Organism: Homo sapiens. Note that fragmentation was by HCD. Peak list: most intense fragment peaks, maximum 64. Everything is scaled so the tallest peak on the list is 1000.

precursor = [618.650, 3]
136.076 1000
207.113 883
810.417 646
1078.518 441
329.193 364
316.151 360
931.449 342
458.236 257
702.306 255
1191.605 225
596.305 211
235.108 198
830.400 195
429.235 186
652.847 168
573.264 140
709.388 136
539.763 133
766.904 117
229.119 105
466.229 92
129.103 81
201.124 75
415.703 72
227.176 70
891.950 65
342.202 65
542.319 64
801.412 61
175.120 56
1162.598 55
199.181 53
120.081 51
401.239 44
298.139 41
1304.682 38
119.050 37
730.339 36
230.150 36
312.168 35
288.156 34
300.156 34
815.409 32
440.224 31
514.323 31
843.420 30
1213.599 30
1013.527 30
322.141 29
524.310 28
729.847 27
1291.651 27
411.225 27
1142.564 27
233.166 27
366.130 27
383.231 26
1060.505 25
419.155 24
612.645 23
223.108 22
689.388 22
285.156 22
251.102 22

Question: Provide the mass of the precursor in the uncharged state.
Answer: 1852.928 Da, calculated as (m/z − 1.00728) × 3.

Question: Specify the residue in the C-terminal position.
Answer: It is arginine (R).

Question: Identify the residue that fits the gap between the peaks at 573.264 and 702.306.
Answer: The peaks are 129.042 apart, matching glutamate (E) with residue mass 129.043.

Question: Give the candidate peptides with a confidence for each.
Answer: AYSDLLLFTKEDEPGR
Conf.: 0.99

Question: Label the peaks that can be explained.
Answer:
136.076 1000 Y immonium
207.113 883 a2
810.417 646 y14^2
1078.518 441 y9
329.193 364 y3
316.151 360 int(SDL)
931.449 342 y8
458.236 257 y4
702.306 255 y6
1191.605 225 y10
596.305 211 y10^2
235.108 198 b2
830.400 195 y7
429.235 186 int(SDLL)
652.847 168 y11^2
573.264 140 y5
709.388 136 y12^2
539.763 133 y9^2
766.904 117 y13^2
229.119 105 int(DL)
466.229 92 y8^2
129.103 81 unknown
201.124 75 int(DL-CO)
415.703 72 y7^2
227.176 70 int(LL)
891.950 65 y15^2
342.202 65 int(DLL)
542.319 64 unknown
801.412 61 y14-H2O^2
175.120 56 y1
1162.598 55 unknown
199.181 53 int(LL-CO)
120.081 51 F immonium
401.239 44 unknown
298.139 41 int(SDL-H2O)
1304.682 38 y11
119.050 37 unknown
730.339 36 unknown
230.150 36 int(TK)
312.168 35 y3-NH3
288.156 34 unknown
300.156 34 unknown
815.409 32 unknown
440.224 31 y4-H2O
514.323 31 unknown
843.420 30 unknown
1213.599 30 unknown
1013.527 30 unknown
322.141 29 b3
524.310 28 unknown
729.847 27 unknown
1291.651 27 unknown
411.225 27 unknown
1142.564 27 unknown
233.166 27 unknown
366.130 27 int(YSD)
383.231 26 unknown
1060.505 25 y9-H2O
419.155 24 b4-H2O
612.645 23 precursor-H2O^3
223.108 22 int(YS-CO)
689.388 22 unknown
285.156 22 unknown
251.102 22 int(YS)

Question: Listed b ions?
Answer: b2 and b3.